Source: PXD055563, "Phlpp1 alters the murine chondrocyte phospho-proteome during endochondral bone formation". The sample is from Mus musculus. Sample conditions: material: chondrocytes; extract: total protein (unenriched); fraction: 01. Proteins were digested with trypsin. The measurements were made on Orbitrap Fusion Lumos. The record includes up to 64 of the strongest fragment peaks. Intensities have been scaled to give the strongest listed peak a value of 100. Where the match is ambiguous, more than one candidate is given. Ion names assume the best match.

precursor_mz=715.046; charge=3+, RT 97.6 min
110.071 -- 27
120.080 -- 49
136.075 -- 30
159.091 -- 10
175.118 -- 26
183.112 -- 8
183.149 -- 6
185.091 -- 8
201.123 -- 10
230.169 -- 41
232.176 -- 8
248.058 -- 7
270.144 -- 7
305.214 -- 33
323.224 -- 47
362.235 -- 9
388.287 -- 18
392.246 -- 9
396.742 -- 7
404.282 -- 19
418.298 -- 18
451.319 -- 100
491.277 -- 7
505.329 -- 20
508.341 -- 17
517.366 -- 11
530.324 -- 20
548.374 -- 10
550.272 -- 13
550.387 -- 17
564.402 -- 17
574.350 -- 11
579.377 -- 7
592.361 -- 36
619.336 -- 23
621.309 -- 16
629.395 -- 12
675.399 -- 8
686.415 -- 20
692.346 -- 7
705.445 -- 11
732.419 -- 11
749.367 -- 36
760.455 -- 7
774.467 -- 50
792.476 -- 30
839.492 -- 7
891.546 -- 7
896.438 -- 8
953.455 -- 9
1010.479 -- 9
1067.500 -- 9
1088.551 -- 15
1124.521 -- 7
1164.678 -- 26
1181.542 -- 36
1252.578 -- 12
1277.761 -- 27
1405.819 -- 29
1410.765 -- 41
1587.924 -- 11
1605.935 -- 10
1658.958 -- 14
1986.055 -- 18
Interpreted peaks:
| m/z | ion |
|---|---|
| 175.118 | y1 |
| 550.272 | y6 |
| 621.309 | y7 |
| 692.346 | y8 |
| 749.367 | y9 |
| 896.438 | y10 |
| 953.455 | y11 |
| 1010.479 | y12 |
| 1067.500 | y13 |
| 1124.521 | y14 |
| 1181.542 | y15 |
| 1252.578 | y16 |
| 392.246 | b1 |
| 505.329 | b2 |
| 592.361 | b3 |
| 705.445 | b4 |
| 792.476 | b5 |
| 891.546 | b6 |
| 574.350 | b3-H2O |
| 774.467 | b5-H2O |
| 120.080 | immonium F |
| 305.214 | cleaved tag |
Assignment: [TMTpro]-SISISVAGGGGGFGAAGGFGGR, 99%
Formula: C87[13C]7H148N26[15N]2O29; Calculated monoisotopic mass: 2142.1143 Da; Matched intensity: 37%; Backbone bonds with an ion: 17 of 21; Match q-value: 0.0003; Residues the ladder does not order: G17-G21